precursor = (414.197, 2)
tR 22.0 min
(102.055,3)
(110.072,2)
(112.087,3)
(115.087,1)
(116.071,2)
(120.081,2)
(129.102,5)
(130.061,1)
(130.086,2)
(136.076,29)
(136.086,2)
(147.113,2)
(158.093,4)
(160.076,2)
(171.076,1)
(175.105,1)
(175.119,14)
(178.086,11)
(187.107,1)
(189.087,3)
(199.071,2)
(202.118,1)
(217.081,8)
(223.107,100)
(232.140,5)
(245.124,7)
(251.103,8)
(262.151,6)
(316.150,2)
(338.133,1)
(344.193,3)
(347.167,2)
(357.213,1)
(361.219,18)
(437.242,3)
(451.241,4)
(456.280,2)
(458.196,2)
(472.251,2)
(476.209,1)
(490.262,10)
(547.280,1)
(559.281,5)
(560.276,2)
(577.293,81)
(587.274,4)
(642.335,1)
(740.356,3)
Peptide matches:
- SYSEVSR (prob. 0.99)
PTMs: none
Chemical formula: C34H54N10O14
Calculated mass: 826.3821 Da
Intensity explained: 84%
Cleavages seen: 6 of 6
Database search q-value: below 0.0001
Species: Homo sapiens
Precursor neutral mass: 826.379 Da
Explained peaks: Imm-E (102.055), Imm-R-NH3 (112.087), Imm-Y (136.076), y1-NH3+ (158.093), y1+ (175.119), VS internal (187.107), SE-CO internal (189.087), SE-H2O internal (199.071), SE internal (217.081), a2+ (223.107), y2-NH3+ (245.124), b2+ (251.103), y2+ (262.151), SEV internal (316.150), b3+ (338.133), y3-NH3+ (344.193), y3+ (361.219), y4-H2O+ (472.251), y4+ (490.262), y5-H2O+ (559.281), y5+ (577.293), y6+ (740.356)

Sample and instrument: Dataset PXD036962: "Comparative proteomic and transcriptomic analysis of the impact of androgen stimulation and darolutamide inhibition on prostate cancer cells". Sampled organism(s): Homo sapiens. The sample: strain: VCaP; material: prostate cancer cell line. Enzyme used for proteolysis: trypsin. Instrument and fragmentation method: Q Exactive Plus, HCD.